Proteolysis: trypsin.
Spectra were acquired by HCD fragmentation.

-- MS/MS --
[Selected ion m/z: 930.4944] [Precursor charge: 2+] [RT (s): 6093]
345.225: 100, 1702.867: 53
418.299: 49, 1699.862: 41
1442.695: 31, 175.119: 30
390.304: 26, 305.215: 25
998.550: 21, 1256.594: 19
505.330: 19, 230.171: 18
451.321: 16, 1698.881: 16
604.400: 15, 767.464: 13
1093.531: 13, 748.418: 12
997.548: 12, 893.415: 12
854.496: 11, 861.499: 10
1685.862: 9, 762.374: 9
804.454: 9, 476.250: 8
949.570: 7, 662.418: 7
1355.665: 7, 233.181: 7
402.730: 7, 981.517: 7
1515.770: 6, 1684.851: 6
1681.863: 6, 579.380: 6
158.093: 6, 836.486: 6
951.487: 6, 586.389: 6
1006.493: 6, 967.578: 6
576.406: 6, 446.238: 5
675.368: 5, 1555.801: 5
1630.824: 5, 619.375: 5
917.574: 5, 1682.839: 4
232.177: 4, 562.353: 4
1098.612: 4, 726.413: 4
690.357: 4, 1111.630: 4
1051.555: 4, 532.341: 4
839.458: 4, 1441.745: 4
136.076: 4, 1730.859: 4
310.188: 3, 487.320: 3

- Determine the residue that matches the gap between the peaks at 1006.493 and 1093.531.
  The gap is 87.038, which matches serine (S), residue mass 87.032.

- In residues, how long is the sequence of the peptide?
  Peptide length = 15 residues.

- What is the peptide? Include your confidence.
  (tmtpro)-ISVYSIMGGSTDGLR
Probability correct: 0.99

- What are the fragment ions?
  imm Y: 136.076
y(1)-NH3: 158.093
y(1): 175.119
whole tag: 305.215
y(3): 345.225
a(1): 390.304
b(1): 418.299
b(2)-H2O: 487.320
b(2): 505.330
a(3): 576.406
b(3)-H2O: 586.389
b(3): 604.400
y(8): 762.374
b(4): 767.464
b(5)-H2O: 836.486
b(5): 854.496
y(9): 893.415
b(6)-H2O: 949.570
b(6): 967.578
y(10): 1006.493
y(11): 1093.531
b(7): 1098.612
y(12): 1256.594
y(13): 1355.665
y(14): 1442.695
b(12): 1515.770
b(14): 1685.862